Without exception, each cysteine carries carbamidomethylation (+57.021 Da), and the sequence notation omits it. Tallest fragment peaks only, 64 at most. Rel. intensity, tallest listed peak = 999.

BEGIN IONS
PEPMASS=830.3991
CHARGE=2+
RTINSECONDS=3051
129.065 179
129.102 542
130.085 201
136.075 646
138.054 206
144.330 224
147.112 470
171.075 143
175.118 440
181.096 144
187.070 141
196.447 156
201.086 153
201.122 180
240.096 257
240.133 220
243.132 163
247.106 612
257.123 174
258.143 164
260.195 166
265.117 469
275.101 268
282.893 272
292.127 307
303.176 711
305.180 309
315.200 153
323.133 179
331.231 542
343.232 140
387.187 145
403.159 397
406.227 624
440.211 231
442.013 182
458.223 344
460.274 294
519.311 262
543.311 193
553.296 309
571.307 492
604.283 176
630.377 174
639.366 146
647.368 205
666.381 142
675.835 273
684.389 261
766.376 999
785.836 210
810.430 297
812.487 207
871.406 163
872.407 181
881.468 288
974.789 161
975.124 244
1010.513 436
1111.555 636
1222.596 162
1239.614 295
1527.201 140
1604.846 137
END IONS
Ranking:
  EYQQTEAYQITSAK (prob. 99%)
Mods: none | Error: +2.9 ppm | Bonds covered: 10 of 13 | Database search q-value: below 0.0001 | Protein match: High mobility group 20B (HMG20B, A0A671UIL2) | Residues: 136-149 | Precursor neutral mass: 1658.784 Da
Ions assigned: 129.102 y1-H2O | 130.085 y1-NH3 | 136.075 Y immonium | 147.112 y1 | 201.122 y2-NH3 | 265.117 a2 | 275.101 b2-H2O | 305.180 y3 | 403.159 b3-H2O | 406.227 y4 | 519.311 y5 | 647.368 y6 | 810.430 y7 | 881.468 y8 | 1010.513 y9 | 1111.555 y10 | 1222.596 y11-NH3 | 1239.614 y11

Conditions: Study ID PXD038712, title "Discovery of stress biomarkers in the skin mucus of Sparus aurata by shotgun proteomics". The sample analysed here came from Sparus aurata. Sample conditions: material: skin mucus; treatment: repeated net-handling. Protein digestion was performed with trypsin. The instrument used was Q Exactive.